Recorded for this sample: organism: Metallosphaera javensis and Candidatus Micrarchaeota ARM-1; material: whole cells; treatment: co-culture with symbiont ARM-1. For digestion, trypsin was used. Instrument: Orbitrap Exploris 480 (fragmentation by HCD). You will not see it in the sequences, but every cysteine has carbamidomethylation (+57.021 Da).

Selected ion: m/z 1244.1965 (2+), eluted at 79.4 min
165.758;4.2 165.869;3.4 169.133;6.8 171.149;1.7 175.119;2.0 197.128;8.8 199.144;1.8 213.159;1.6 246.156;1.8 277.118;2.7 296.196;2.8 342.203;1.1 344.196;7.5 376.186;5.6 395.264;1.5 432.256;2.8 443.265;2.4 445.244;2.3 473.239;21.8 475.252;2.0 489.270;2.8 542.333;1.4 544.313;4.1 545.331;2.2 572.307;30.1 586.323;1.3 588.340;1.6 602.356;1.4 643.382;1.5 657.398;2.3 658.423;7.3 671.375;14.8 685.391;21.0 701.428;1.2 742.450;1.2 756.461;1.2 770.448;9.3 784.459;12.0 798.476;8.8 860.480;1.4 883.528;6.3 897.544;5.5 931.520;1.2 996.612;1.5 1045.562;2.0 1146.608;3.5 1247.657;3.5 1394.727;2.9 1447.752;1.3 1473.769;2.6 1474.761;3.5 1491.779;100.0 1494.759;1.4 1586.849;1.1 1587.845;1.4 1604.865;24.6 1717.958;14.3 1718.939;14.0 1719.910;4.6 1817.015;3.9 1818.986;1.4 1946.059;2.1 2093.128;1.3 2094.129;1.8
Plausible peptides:
1. VVPVFEVILPFTTNASDIISVAR (very high)
Mass error: -0.0 ppm; Bond coverage: 18 of 22; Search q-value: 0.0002; Observed mass: 2486.378 Da; Order taken from the database: S16-D17, S20-V21
What each peak is: 175.119 [y1] | 246.156 [y2] | 432.256 [y4] | 658.423 [y6] | 860.480 [y8] | 931.520 [y9] | 1045.562 [y10] | 1146.608 [y11] | 1247.657 [y12] | 1394.727 [y13] | 1491.779 [y14] | 1604.865 [y15] | 1717.958 [y16] | 1817.015 [y17] | 1946.059 [y18] | 2093.128 [y19] | 199.144 [b2] | 296.196 [b3] | 395.264 [b4] | 542.333 [b5] | 671.375 [b6] | 770.448 [b7] | 883.528 [b8] | 996.612 [b9] | 1473.769 [y14-H2O] | 1474.761 [y14-NH3] | 1586.849 [y15-H2O] | 1587.845 [y15-NH3] | 171.149 [a2] | 643.382 [a6] | 742.450 [a7] | 169.133 [internal-VP-CO] | 197.128 [internal-VP] | 213.159 [internal-VI] | 277.118 [internal-FE] | 342.203 [internal-EVI] | 344.196 [internal-PVF] | 376.186 [internal-VFE] | 443.265 [internal-VPVF] | 473.239 [internal-PVFE] | 475.252 [internal-VFEV] | 489.270 [internal-FEVI] | 572.307 [internal-PVFEV] | 685.391 [internal-PVFEVI] | 2094.129 [y19 13C]